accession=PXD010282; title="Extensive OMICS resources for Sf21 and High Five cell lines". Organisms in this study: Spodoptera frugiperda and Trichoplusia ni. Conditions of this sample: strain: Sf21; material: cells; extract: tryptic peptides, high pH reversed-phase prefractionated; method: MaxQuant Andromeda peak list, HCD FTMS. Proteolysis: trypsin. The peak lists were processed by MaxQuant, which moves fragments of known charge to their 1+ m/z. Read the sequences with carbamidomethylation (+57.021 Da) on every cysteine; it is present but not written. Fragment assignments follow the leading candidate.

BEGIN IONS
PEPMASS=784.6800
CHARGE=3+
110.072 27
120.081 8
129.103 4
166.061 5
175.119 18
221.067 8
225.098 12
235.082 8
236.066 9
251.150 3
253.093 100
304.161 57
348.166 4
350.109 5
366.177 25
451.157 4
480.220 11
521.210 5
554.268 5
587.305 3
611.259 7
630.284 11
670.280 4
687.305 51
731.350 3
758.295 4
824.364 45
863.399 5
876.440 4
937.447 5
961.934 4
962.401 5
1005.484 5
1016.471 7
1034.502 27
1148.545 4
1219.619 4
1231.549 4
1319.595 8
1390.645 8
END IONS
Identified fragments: b2 at 253.093 | y2 at 304.161 | y6 at 687.305 | y7 at 824.364 | y9 at 1034.502 | imm H at 110.072 | b3 at 366.177 | y1 at 175.119 | a2 at 225.098 | y5 at 630.284 | b4 at 480.220 | imm F at 120.081 | y13 at 1390.645 | b2-18 at 235.082 | b5 at 611.259 | y8 at 937.447 | b3-18 at 348.166 | b6 at 758.295 | y6-17 at 670.280 | y10 at 1148.545 | int. HI at 251.150
Matches: {"DHINMM(ox)GFAGNNPLHGPNDER": 0.80, "DHINM(ox)MGFAGNNPLHGPNDER": 0.20}
The doubt is over which residue is modified.
Observed mass: 2351.018 Da